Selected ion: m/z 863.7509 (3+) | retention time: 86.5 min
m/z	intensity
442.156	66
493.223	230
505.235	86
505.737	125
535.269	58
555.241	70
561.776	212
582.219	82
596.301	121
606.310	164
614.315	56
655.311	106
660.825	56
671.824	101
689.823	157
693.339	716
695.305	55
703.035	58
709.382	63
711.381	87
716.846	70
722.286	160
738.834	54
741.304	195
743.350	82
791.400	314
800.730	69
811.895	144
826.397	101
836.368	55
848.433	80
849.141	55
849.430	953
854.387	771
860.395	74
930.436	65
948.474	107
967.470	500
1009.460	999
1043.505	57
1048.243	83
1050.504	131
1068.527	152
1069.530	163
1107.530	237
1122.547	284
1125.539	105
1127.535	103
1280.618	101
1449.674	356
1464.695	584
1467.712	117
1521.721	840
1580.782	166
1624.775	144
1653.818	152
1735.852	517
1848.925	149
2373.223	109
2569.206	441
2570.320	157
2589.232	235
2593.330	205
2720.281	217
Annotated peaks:
493.22 y5
606.31 y6
693.34 y7
849.43 y9
1009.46 y10
505.24 y10^2
1122.55 y11
561.78 y11^2
1280.62 y13
1464.70 y15
1521.72 y16
811.90 y17^2
1735.85 y18
1848.93 y19
442.16 b5
555.24 b6
741.30 b8
854.39 b9
967.47 b10
1068.53 b11
1125.54 b12
1467.71 b16
1580.78 b17
836.37 b9-H2O
1050.50 b11-H2O
1107.53 b12-H2O
1449.67 b16-H2O
826.40 a9
2589.23 p
1069.53 b11 isotope
Shortlist:
1. GPDGDIDAILTGPSSALC(+57.02)GVSLDSSGK: 99%
PTMs: carbamidomethylation on C18; Molecular formula: C107H177N29O43S; Calculated monoisotopic mass: 2588.2276 Da; Mass error: +1.3 ppm; Share of listed intensity explained: 71%; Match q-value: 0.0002; Neutral mass: 2588.231 Da

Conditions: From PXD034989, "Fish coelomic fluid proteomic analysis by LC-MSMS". The digestion used trypsin. Measured on timsTOF Pro.